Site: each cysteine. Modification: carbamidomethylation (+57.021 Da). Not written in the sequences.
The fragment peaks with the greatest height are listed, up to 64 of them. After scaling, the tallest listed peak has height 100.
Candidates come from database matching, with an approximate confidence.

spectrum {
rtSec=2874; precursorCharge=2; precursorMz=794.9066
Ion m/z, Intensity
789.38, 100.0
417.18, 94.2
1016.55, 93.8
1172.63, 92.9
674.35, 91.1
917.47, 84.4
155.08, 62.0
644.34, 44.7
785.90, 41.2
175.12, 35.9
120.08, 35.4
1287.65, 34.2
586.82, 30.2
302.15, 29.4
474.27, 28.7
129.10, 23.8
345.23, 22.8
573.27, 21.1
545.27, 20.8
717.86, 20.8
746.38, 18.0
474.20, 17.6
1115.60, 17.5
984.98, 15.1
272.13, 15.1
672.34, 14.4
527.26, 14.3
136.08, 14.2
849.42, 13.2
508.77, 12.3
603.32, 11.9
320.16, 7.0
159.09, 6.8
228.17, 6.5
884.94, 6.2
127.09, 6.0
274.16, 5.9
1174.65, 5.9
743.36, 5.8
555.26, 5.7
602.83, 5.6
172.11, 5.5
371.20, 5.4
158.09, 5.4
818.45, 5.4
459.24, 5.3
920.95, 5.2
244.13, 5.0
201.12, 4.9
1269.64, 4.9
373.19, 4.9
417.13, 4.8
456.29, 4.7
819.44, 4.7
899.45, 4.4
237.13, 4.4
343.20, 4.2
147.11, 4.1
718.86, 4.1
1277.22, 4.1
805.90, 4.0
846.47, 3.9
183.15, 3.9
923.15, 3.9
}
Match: PGFDGVVKDAEEAVR 99%
PTMs: none; Formula: C69H109N19O24; Calculated mass: 1587.7893 Da; Precursor mass error: +5.9 ppm; Intensity explained: 86%; Backbone bonds with an ion: 13 of 14; Taxon: Homo sapiens
Ion assignments: 175.12 y1+ | 345.23 y3+ | 474.27 y4+ | 603.32 y5+ | 674.35 y6+ | 789.38 y7+ | 917.47 y8+ | 459.24 y8++ | 1016.55 y9+ | 508.77 y9++ | 1115.60 y10+ | 1172.63 y11+ | 586.82 y11++ | 1287.65 y12+ | 644.34 y12++ | 717.86 y13++ | 746.38 y14++ | 155.08 b2+ | 302.15 b3+ | 417.18 b4+ | 474.20 b5+ | 573.27 b6+ | 672.34 b7+ | 158.09 y1-NH3+ | 899.45 y8-H2O+ | 1269.64 y12-H2O+ | 555.26 b6-H2O+ | 127.09 a2+ | 274.16 a3+ | 545.27 a6+ | 785.90 parent-H2O++ | 228.17 internal VK | 244.13 internal KD | 272.13 internal DGV | 343.20 internal VKD | 371.20 internal DGVV | 120.08 imm. F

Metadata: The sample was prepared from Homo sapiens. The fragments were produced by HCD.